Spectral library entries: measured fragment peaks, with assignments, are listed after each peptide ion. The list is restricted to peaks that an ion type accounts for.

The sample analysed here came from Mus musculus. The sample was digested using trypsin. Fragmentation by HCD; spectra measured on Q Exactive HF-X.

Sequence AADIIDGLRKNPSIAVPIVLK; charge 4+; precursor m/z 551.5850
[
	258.107:35% "b3"
	260.196:35% "y2"
	285.204:12% "y5²⁺"
	300.155:14% "int ADI"
	310.212:40% "int VPI"
	343.195:13% "a4"
	359.264:27% "y3"
	371.191:8% "b4"
	423.294:15% "int PIVL"
	535.678:8% "y15³⁺"
	569.403:100% "y5"
	575.323:9% "b11-H2O²⁺"
	611.714:22% "y17³⁺"
	649.409:19% "y18³⁺"
	667.359:9% "b13-H2O²⁺"
	668.471:18% "y6"
	687.749:43% "y19³⁺"
	711.420:15% "y20³⁺"
	739.507:46% "y7"
	794.487:10% "y15-NH3²⁺"
	803.016:33% "y15²⁺"
	851.999:21% "y16-NH3²⁺"
	852.577:21% "y8"
	860.525:62% "y16²⁺"
	917.072:42% "y17²⁺"
]
Match probability: 0.99